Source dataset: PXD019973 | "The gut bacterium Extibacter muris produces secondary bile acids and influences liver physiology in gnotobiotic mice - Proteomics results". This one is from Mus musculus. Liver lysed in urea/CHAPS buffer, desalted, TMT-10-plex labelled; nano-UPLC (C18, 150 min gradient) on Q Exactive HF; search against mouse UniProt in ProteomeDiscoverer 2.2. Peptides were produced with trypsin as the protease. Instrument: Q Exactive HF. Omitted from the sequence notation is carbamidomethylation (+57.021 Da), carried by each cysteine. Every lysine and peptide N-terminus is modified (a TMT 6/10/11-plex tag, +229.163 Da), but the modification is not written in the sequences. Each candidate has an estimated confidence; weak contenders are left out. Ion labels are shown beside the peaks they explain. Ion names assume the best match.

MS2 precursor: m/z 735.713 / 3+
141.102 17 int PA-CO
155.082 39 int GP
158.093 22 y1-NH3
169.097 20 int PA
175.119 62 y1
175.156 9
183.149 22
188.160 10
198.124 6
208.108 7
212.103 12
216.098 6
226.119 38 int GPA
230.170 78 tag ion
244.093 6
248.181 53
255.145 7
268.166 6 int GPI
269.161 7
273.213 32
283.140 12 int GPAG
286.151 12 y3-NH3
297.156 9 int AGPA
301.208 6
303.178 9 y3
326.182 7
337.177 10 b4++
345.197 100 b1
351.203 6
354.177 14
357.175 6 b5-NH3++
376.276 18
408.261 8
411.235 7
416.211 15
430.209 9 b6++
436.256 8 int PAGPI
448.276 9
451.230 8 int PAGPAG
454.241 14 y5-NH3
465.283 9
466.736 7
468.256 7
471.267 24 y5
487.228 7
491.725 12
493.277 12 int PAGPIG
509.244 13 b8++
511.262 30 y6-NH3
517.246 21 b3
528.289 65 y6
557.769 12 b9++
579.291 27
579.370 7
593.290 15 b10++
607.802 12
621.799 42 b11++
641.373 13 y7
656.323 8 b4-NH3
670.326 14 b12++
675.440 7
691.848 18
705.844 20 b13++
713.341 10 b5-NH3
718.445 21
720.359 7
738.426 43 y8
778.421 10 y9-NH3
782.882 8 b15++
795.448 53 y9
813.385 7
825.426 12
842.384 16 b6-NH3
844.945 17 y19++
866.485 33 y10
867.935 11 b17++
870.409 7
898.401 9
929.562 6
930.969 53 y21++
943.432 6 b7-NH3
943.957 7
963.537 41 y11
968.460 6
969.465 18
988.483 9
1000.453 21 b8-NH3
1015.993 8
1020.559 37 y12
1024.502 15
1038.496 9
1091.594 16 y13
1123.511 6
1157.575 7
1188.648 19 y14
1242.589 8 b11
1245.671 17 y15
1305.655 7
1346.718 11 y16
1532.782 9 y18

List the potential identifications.
N[Deamidated]GDRGETGPAGPAGPIGPAGAR (99%)

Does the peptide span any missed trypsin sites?
Missed cleavage count: 1; located after R4.

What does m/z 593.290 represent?
m/z 593.290 is due to b10++, that is, the first 10 residues (NGDRGETGPA), charge 2+.